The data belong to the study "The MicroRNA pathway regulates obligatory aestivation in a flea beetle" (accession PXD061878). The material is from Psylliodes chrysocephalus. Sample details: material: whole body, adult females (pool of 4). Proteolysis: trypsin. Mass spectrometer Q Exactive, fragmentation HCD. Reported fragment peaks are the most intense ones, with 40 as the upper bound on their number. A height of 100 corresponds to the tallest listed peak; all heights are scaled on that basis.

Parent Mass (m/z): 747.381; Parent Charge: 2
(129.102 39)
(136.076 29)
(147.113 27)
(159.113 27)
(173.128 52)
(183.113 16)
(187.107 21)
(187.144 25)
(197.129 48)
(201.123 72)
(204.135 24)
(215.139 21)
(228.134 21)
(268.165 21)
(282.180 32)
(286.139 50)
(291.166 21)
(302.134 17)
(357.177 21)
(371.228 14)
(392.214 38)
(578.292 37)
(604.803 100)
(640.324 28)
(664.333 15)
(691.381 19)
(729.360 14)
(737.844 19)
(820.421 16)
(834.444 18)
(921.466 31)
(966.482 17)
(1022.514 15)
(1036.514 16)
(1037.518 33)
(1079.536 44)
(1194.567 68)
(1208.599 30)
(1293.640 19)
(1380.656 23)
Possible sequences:
#1 ISVDGTTELWTSGK: 0.99
PTMs: none; Molecular formula: C65H104N16O24; Calculated monoisotopic mass: 1492.7409 Da; Matched intensity: 53%; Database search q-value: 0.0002; Source protein: C-type lectin domain-containing protein (PSYICH_LOCUS2808, A0A9P0G962); Location: 81-94
Matched peaks: 129.102: y1-H2O, 147.113: y1, 173.128: a2, 183.113: b2-H2O, 187.107: y2-NH3, 201.123: b2, 204.135: y2, 282.180: b3-H2O, 291.166: y3, 302.134: SVD internal, 392.214: y4, 578.292: y5, 691.381: y6, 820.421: y7, 921.466: y8, 1022.514: y9, 1079.536: y10, 1194.567: y11, 1293.640: y12, 1380.656: y13